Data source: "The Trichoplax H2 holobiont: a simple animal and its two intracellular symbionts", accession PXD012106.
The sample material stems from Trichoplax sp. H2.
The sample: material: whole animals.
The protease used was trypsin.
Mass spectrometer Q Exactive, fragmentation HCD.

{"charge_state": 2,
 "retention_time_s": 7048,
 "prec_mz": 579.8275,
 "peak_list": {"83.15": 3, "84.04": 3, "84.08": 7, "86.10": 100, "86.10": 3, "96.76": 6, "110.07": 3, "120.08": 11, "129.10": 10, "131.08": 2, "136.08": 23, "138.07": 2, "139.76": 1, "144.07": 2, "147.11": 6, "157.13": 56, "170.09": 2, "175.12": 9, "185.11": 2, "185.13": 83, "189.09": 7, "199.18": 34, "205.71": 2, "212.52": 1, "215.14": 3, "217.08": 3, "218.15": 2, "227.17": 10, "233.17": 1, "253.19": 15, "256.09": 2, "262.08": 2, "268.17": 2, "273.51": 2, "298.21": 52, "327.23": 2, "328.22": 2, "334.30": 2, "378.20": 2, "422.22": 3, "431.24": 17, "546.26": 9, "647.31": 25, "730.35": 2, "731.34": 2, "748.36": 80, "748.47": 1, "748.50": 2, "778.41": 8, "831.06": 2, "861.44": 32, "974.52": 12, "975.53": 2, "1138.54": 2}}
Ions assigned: 84.04: immonium Q-NH3, 86.10: immonium L/I, 157.13: a2, 175.12: y1, 185.13: b2, 189.09: TD-CO internal, 199.18: LL-CO internal, 215.14: IT internal, 217.08: TD internal, 227.17: LL internal, 298.21: b3, 328.22: LIT internal, 422.22: y7-H2O 2+, 431.24: y3, 546.26: y4, 647.31: y5, 748.36: y6, 861.44: y7, 974.52: y8
Match: ALLITTDQQR (0.99)
Modifications: none | Theoretical neutral mass: 1157.6404 Da | Mass error: +0.0 ppm | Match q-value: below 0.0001 | Precursor neutral mass: 1157.640 Da | Order not fixed by the main ion series: A1-L2